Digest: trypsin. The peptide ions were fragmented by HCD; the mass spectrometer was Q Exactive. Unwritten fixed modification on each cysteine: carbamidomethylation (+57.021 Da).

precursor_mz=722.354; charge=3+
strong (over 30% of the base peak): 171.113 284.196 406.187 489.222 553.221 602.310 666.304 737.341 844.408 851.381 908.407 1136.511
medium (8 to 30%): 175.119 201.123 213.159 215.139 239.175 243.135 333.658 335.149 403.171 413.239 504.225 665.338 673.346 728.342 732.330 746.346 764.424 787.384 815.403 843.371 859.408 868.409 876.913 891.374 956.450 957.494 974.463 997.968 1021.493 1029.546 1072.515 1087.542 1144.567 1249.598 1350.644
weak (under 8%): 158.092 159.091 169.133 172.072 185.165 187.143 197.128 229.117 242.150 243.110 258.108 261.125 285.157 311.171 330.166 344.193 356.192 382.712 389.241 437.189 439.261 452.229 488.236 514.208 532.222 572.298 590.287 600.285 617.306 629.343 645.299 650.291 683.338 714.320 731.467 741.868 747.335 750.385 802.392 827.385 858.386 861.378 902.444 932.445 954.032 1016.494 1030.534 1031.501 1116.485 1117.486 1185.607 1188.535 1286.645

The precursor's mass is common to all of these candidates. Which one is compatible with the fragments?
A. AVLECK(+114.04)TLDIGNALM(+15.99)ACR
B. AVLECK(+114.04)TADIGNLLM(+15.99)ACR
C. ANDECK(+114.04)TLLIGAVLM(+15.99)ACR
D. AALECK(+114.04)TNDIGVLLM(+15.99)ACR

Answer: A
Totals of matched b and y ions: 22 for A, 15 for B, 8 for C and 9 for D.

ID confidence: 99%
Annotated peaks: 908.407 [y(8)]; 666.304 [y(5)]; 171.113 [b(2)]; 553.221 [y(4)]; 844.408 [y(8)-64]; 737.341 [y(6)]; 406.187 [y(3)]; 851.381 [y(7)]; 602.310 [y(5)-64]; 284.196 [b(3)]; 489.222 [y(4)-64]; 1136.511 [y(10)]; 1021.493 [y(9)]; 787.384 [y(7)-64]; 1144.567 [b(9)]; 243.135 [internal LE]; 673.346 [y(6)-64]; 175.119 [y(1)]; 876.913 [y(14)(2+)]; 891.374 [y(8)-17]; 215.139 [internal TL]; 201.123 [internal LD-28]; 335.149 [y(2)]; 957.494 [y(9)-64]; 1350.644 [y(12)]; 1072.515 [y(10)-64]; 1249.598 [y(11)]; 413.239 [b(4)]; 997.968 [y(16)(2+)]; 815.403 [b(6)]; 213.159 [internal VL]; 504.225 [internal CK(+114.04)T]; 1029.546 [b(8)]; 868.409 [y(14)-17(2+)]; 333.658 [y(5)(2+)]; 243.110 [internal GNA]; 185.165 [internal VL-28]; 229.117 [internal LD]; 1286.645 [y(12)-64]; 187.143 [internal TL-28]; 344.193 [internal K(+114.04)T]; 750.385 [b(13)(2+)]; 330.166 [internal TLD]; 617.306 [internal CK(+114.04)TL]; 356.192 [internal IGNA]; 172.072 [internal GN]; 285.157 [internal IGN]; 1185.607 [y(11)-64]; 741.868 [b(13)-17(2+)]; 645.299 [internal LECK(+114.04)]; 261.125 [internal LM(+15.99)]; 158.092 [y(1)-17]; 197.128 [internal TL-18]